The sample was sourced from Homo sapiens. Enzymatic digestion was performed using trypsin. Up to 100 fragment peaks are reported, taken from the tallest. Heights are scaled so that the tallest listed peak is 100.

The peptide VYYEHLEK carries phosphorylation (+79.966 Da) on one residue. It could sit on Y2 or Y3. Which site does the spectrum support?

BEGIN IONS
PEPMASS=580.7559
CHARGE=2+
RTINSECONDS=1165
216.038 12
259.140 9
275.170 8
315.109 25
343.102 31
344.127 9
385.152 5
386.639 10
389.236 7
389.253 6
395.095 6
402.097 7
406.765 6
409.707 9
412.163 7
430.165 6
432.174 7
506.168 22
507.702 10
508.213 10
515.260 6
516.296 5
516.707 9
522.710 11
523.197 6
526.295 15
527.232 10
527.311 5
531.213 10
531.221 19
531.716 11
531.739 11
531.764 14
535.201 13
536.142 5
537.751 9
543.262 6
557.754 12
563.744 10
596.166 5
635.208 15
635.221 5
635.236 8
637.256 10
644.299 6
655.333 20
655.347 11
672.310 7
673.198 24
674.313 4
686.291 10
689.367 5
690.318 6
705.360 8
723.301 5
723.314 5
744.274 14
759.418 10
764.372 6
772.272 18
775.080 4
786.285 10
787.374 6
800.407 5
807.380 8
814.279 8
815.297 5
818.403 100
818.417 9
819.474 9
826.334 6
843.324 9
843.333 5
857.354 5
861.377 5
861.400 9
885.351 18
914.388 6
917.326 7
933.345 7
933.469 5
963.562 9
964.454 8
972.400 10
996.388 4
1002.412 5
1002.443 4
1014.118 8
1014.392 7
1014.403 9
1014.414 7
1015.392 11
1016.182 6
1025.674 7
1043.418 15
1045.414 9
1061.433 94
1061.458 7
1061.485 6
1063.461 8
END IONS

The residue carrying it is Y2: VY[Phospho]YEHLEK. Compatible with b2 at 343.102, y6^2+ at 409.707 and y6 at 818.403: Y2. Not compatible: Y3.

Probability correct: 0.99
Annotation:
y3 389.236
y4 526.295
y5 655.347
y6 818.403
y6^2+ 409.707
y7 1061.433
y7^2+ 531.221
b2 343.102
b3 506.168
b4 635.208
b5 772.272
b5^2+ 386.639
b6 885.351
b7 1014.392
b7^2+ 507.702
y6-H2O 800.407
y7-H2O 1043.418
y7-NH3^2+ 522.710
b7-H2O 996.388
a2 315.109
a5 744.274
a6 857.354
parent-H3PO4^2+ 531.764
int. Y[Phospho]YE 536.142
int. Y[Phospho]YEH 673.198